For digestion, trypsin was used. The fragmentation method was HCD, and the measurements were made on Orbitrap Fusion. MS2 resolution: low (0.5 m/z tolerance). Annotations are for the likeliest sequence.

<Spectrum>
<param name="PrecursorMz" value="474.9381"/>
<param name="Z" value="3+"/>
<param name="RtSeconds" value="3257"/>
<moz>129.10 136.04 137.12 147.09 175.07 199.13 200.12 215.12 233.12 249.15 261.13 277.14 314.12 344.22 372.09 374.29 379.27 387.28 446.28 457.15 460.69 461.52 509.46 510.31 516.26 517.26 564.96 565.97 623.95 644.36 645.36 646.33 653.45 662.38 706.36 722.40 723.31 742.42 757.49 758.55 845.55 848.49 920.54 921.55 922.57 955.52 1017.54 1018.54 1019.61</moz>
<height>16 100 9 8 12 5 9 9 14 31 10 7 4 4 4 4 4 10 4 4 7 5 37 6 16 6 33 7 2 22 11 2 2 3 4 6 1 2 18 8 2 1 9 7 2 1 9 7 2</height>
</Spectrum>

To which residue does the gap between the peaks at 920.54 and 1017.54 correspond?
Measured gap 97.00 versus residue mass 97.05: a match to proline (P).

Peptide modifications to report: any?
The answer is no.

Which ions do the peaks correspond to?
136.04 Imm-Y | 175.07 y1 | 249.15 a2 | 277.14 b2 | 379.27 y6++ | 387.28 y3 | 460.69 y7++ | 509.46 y8++ | 516.26 y4 | 517.26 y4 isotope | 564.96 y9-H2O++ | 644.36 y5 | 645.36 y5 isotope | 757.49 y6 | 758.55 y6 isotope | 920.54 y7 | 921.55 y7 isotope | 1017.54 y8

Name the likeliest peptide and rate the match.
YLEPYLKEVIR
Probability correct: 0.99

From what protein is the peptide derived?
Cytochrome b-c1 complex subunit 7 (uqcrb.S, Q66L10), residues 90 to 100.

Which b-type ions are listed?
b2.

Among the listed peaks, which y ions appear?
y1, y3, y4, y5, y6, y7 and y8.